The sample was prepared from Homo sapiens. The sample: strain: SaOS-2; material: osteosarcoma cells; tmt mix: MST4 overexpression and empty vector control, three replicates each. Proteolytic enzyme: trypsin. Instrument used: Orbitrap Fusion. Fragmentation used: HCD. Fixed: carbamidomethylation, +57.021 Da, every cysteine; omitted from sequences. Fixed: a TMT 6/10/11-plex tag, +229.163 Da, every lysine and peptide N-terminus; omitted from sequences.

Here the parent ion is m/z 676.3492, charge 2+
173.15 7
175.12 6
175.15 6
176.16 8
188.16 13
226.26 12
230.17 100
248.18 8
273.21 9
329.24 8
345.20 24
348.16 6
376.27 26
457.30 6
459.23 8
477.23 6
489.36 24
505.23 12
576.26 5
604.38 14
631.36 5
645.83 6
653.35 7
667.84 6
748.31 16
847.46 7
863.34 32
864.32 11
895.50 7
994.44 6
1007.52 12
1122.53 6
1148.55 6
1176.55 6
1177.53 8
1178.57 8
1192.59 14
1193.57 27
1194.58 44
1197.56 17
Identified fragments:
  376.27 y1 +K
  489.36 y2 +L
  604.38 y3 +D
  847.46 y6 +AGD
  345.20 b1 +D
  505.23 b2 +C
  576.26 b3 +A
  748.31 b5 +GD
  863.34 b6 +D
  477.23 a2
  667.84 precursor-NH3^2
  230.17 cleaved tag
Candidate peptides:
1. DCAGDDLK [firm]
Modified residues: only the fixed ones; Calculated monoisotopic mass: 1350.6855 Da; Backbone bonds with an ion: 6 of 7; Source protein: Chromatin assembly factor 1 subunit A (CHAF1A, Q13111); Residues: 695-702; Order not shown by the fragments: G4-D5